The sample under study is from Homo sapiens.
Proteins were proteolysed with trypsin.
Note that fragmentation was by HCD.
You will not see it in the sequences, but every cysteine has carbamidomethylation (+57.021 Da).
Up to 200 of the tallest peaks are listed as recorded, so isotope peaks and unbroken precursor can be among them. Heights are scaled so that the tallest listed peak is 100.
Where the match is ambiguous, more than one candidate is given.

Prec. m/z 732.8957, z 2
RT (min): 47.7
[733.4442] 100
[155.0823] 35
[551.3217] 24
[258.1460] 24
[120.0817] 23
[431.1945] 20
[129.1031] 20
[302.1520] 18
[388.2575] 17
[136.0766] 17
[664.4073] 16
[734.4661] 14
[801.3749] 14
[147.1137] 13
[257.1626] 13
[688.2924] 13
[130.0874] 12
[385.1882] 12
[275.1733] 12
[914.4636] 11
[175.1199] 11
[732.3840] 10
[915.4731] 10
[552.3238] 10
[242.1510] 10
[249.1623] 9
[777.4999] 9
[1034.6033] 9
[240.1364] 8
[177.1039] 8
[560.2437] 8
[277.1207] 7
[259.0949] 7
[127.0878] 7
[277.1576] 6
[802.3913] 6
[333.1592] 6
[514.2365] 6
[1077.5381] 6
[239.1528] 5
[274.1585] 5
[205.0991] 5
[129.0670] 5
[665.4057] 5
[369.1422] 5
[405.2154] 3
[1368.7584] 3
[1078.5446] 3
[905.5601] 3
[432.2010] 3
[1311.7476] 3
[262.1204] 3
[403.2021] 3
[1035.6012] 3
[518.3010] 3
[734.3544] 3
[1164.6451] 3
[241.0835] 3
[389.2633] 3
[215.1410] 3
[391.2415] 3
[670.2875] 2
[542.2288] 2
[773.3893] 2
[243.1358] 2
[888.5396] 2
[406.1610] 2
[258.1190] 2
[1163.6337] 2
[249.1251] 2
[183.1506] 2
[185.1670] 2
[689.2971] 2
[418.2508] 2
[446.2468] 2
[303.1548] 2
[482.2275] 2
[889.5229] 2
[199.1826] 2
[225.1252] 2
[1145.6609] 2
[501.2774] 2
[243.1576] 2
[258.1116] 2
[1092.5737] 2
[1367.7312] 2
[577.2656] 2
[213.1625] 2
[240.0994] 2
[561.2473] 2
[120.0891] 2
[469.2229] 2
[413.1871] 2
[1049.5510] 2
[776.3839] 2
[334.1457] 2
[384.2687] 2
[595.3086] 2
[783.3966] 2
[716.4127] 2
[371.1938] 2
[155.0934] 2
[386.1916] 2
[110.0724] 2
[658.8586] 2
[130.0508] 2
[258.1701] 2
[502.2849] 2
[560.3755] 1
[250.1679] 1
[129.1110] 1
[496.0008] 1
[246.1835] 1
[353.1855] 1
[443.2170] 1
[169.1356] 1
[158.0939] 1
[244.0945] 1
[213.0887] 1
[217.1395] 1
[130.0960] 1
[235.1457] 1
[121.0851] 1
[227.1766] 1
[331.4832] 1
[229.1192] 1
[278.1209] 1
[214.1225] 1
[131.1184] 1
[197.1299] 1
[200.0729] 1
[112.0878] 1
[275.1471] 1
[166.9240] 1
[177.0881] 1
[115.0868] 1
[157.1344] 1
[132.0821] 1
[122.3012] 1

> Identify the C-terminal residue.
Lysine, i.e. K.

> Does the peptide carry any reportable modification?
Negative.

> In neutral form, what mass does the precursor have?
Computed: 1463.777 Da. Method: (m/z − 1.00728) × 2.

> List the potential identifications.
{"PGFEEQILYLQK": "firm, 99%"}

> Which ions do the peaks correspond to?
120.08 (Imm-F) | 121.09 (Imm-F M+1) | 127.09 (a2) | 129.10 (y1-H2O) | 130.09 (y1-NH3) | 136.08 (Imm-Y) | 147.11 (y1) | 155.08 (b2) | 177.10 (internal GF-CO) | 199.18 (internal IL-CO) | 205.10 (internal GF) | 227.18 (internal IL) | 240.10 (internal EQ-H2O) | 241.08 (internal EE-H2O) | 242.15 (internal QI) | 249.13 (internal FE-CO) | 249.16 (internal LY-CO) | 250.17 (internal LY-CO M+1) | 257.16 (y2-H2O) | 258.11 (internal EQ) | 258.15 (y2-NH3) | 259.09 (internal EE) | 274.16 (a3) | 275.17 (y2) | 277.12 (internal FE) | 277.16 (internal LY) | 278.12 (internal FE M+1) | 302.15 (b3) | 303.15 (b3 M+1) | 353.19 (internal EQI-H2O) | 371.19 (internal EQI) | 388.26 (y3) | 389.26 (y3 M+1) | 403.20 (a4) | 405.22 (internal YLQ) | 406.16 (internal FEE) | 413.19 (b4-H2O) | 431.19 (b4) | 432.20 (b4 M+1) | 518.30 (internal QILY) | 542.23 (b5-H2O) | 551.32 (y4) | 552.32 (y4 M+1) | 560.24 (b5) | 561.25 (b5 M+1) | 664.41 (y5) | 665.41 (y5 M+1) | 670.29 (b6-H2O) | 688.29 (b6) | 689.30 (b6 M+1) | 773.39 (a7) | 777.50 (y6) | 801.37 (b7) | 888.54 (y7-NH3) | 905.56 (y7) | 914.46 (b8) | 915.47 (b8 M+1) | 1034.60 (y8) | 1035.60 (y8 M+1) | 1077.54 (b9) | 1078.54 (b9 M+1) | 1163.63 (y9) | 1164.65 (y9 M+1) | 1367.73 (y11)